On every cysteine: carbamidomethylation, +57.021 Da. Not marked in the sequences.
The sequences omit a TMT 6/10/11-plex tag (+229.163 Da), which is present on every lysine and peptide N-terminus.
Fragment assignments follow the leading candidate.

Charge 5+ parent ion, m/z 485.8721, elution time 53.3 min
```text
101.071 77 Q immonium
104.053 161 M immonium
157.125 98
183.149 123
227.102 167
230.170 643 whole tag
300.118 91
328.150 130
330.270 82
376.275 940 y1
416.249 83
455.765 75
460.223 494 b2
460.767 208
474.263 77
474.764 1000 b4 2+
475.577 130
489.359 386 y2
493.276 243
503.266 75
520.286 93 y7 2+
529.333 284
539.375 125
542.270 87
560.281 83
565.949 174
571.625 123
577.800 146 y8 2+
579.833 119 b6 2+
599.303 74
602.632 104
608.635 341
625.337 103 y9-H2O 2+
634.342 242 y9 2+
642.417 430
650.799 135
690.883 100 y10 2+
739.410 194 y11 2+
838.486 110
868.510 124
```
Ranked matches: {"DDMKPILDEAAQIIK with a calcium ion in place of two protons (+37.947 Da); the site is not settled": 0.90}
Protein match: OmpA-like domain-containing protein (DQK91_12675, A0A6P1ZG84)
Precursor neutral mass: 2424.324 Da

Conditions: Taxonomy: Oceanidesulfovibrio marinus. The sample: run type: fraction series; strain: CS1; material: cells. The peptides come from proteins digested with trypsin. The fragmentation method was HCD, and the measurements were made on Q Exactive Plus.